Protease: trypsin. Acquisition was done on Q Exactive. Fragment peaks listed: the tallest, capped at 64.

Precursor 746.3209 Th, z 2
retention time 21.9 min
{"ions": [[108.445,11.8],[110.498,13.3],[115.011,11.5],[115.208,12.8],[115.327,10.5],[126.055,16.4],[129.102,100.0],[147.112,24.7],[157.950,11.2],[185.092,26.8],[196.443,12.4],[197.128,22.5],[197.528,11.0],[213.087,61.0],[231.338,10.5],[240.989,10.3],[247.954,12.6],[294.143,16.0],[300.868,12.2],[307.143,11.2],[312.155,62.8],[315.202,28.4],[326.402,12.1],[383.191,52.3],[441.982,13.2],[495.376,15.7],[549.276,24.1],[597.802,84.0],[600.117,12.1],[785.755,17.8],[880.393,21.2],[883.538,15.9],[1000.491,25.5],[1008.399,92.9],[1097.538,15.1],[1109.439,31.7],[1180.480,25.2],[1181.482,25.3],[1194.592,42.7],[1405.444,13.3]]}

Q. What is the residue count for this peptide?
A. 13 residues in total.

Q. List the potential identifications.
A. DPVATPC[+57.0215]GHSYC[+57.0215]K
ID confidence: confident

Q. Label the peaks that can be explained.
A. 129.102 y1-H2O, 147.112 y1, 185.092 a2, 213.087 b2, 294.143 b3-H2O, 307.143 y2, 312.155 b3, 383.191 b4, 1008.399 y8, 1109.439 y9, 1180.480 y10, 1181.482 y10 isotope